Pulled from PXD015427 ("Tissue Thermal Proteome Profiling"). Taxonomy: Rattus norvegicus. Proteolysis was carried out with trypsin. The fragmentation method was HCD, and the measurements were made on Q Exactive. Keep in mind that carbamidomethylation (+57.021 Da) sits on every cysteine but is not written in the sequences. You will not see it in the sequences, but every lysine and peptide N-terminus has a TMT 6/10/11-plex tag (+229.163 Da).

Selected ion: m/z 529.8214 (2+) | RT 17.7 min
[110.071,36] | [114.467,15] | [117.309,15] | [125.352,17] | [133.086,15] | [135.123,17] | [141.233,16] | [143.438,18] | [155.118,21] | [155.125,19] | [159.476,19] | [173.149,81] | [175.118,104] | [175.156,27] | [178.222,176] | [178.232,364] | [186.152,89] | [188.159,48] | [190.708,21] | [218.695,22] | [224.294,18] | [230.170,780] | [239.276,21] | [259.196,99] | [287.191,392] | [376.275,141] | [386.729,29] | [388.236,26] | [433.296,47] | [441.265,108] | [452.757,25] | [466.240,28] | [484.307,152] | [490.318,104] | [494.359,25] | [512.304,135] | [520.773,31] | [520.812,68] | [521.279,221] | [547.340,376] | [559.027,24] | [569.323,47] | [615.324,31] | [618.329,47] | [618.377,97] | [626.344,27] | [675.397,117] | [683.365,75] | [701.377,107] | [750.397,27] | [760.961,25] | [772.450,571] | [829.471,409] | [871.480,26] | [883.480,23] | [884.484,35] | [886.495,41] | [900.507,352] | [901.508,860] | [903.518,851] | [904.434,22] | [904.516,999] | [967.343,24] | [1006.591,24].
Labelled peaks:
230.170: whole tag
772.450: y7
287.191: b1
547.340: y4
484.307: a4
376.275: y1
512.304: b4
675.397: y6
441.265: b3
490.318: y3
259.196: a1
618.377: y5
683.365: b7
520.812: precursor-18^2
433.296: y2
569.323: b5
386.729: y7^2
626.344: b6
Ranking:
1) GPGAGGGK - 0.99
Molecular formula: C40[13C]8H81N11[15N]2O13
Calculated monoisotopic mass: 1057.6286 Da
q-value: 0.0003
Protein: WAS/WASL-interacting protein family member 3 (Wipf3, Q9Z0G8)
Order not fixed by the main ion series: none